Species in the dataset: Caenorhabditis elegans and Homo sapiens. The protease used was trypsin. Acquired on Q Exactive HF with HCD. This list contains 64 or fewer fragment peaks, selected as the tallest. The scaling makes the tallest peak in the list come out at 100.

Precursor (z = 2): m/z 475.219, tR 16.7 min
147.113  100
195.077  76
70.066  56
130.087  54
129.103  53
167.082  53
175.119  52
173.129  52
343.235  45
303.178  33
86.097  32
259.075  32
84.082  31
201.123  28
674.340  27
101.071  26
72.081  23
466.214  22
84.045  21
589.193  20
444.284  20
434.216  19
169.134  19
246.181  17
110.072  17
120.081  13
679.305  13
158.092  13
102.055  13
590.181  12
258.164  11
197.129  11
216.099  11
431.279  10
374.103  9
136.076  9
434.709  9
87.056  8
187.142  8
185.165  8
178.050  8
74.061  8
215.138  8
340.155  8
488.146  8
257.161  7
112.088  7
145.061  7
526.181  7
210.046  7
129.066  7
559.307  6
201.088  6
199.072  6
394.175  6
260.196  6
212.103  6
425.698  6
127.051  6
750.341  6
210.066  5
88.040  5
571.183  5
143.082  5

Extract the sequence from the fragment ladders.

For the precursor at m/z 475.219 in charge state 2+, the neutral mass is 948.423 Da.

The y-ion series, read from the C-terminus, with a start of 19.018 (water plus a proton):
y1 147.113: +128.095 = K
y2 246.181: +99.068 = V
y3 343.235: +97.054 = P
y4 444.284: +101.049 = T
y5 559.307: +115.023 = D
y6 674.340: +115.033 = D
What is left from the last y ion to MH+: 275.09 = a mass that would fit M(+15.99) + Q

What the steps support is (275.09 Da)DDTPVK; they leave the rest open.

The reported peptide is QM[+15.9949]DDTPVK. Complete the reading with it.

Gap 275.09 -> QM[+15.9949] (275.094)
The peptide's calculated mass is 948.422 Da.

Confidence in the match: very high
Assignments: immonium P at 70.066, immonium V at 72.081, immonium T at 74.061, immonium Q-NH3 at 84.045, immonium K-NH3 at 84.082, immonium D at 88.040, a1 at 101.071, y1-H2O at 129.103, y1-NH3 at 130.087, y1 at 147.113, b2-CH4SO at 212.103, y2 at 246.181, b2-NH3 at 259.075, y3 at 343.235, b3-NH3 at 374.103, y4 at 444.284, precursor-H2O(2+) at 466.214, b4-H2O at 488.146, y5 at 559.307, b5-H2O at 589.193, b5-NH3 at 590.181, y6 at 674.340